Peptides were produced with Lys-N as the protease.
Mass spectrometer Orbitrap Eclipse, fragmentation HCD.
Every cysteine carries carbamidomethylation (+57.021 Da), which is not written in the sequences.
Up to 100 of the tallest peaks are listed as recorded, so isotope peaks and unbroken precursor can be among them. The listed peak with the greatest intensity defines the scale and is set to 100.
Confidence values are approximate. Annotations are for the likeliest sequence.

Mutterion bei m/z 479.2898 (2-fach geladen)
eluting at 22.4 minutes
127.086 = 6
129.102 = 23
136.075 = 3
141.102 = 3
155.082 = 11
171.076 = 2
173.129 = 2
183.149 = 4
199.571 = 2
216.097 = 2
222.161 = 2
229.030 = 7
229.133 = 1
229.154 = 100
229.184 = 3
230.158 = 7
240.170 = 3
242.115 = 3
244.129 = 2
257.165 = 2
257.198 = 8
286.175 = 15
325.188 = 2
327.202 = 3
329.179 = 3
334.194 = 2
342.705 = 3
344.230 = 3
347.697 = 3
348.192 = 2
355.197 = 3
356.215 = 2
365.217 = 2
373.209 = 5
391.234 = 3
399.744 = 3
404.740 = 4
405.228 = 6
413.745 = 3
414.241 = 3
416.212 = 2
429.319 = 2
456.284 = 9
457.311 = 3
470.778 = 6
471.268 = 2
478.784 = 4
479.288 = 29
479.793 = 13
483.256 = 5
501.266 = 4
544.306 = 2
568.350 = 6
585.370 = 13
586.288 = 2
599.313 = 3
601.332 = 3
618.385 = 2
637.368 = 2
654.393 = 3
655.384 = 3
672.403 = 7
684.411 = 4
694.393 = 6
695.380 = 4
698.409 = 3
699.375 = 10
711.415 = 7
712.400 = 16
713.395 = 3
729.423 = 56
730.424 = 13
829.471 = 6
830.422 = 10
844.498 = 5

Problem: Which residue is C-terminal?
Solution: That is leucine or isoleucine (L/I).

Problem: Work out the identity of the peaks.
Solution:
internal GP-CO	127.086
internal GP	155.082
internal QS	216.097
y(2)	229.154
y(2) 13C	230.158
b(2)-NH3	240.170
internal SGP	242.115
b(2)	257.198
y(3)	286.175
b(3)-NH3	327.202
internal SIQ	329.179
b(3)	344.230
y(4)-H2O	355.197
b(7)-H2O++	356.215
b(7)++	365.217
y(4)	373.209
b(8)-H2O++	404.740
b(8)-NH3++	405.228
b(8)++	413.745
internal SIQS	416.212
a(4)	429.319
b(4)	457.311
parent-NH3++	470.778
parent++	479.288
parent++ 13C	479.793
y(5)-H2O	483.256
y(5)	501.266
b(5)-NH3	568.350
b(5)	585.370
b(6)-H2O	654.393
b(6)-NH3	655.384
b(6)	672.403
b(7)-H2O	711.415
b(7)-NH3	712.400
b(7)	729.423
b(7) 13C	730.424
y(8)	829.471

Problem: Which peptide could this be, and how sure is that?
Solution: KKSIQSGPL
Confidence: 0.99
Not ruled out: n/a

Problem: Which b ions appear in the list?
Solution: b2, b3, b4, b5, b6, b7 and b8.